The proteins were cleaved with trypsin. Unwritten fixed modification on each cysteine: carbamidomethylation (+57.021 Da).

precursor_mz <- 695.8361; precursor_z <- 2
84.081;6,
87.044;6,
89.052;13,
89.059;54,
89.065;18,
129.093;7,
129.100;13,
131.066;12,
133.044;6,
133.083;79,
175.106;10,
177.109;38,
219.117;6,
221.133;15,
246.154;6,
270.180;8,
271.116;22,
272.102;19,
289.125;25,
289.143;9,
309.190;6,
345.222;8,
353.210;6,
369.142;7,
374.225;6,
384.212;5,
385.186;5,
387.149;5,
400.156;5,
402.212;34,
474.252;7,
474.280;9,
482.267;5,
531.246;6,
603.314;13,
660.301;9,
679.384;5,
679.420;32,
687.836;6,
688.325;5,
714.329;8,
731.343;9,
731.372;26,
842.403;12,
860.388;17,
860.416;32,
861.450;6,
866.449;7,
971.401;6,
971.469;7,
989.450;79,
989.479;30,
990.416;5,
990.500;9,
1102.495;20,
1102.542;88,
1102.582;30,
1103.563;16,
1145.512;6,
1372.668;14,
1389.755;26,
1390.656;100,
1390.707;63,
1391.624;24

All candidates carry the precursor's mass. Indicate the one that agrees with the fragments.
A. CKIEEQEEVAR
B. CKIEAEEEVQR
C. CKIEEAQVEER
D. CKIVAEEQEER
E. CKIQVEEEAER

Selected: A, CKIEEQEEVAR. Matching b and y ions: 10 for A, 6 for B, 7 for C, 3 for D and 3 for E.

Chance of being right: 90%
Peak labels:
* 246.154 = y(2) +AR
* 345.222 = y(3) +V
* 603.314 = y(5) +EE
* 731.372 = y(6) +Q
* 860.416 = y(7) +E
* 989.450 = y(8) +E
* 1102.542 = y(9) +I
* 402.212 = b(3) +CKI
* 660.301 = b(5) +EE
* 1145.512 = b(9)
* 714.329 = y(6)-NH3
* 842.403 = y(7)-H2O
* 272.102 = b(2)-NH3
* 384.212 = b(3)-H2O
* 385.186 = b(3)-NH3
* 133.044 = a(1)
* 374.225 = a(3)
* 1390.656 = prec
* 369.142 = int EEQ-H2O
* 387.149 = int EEQ
* 84.081 = Imm-K-NH3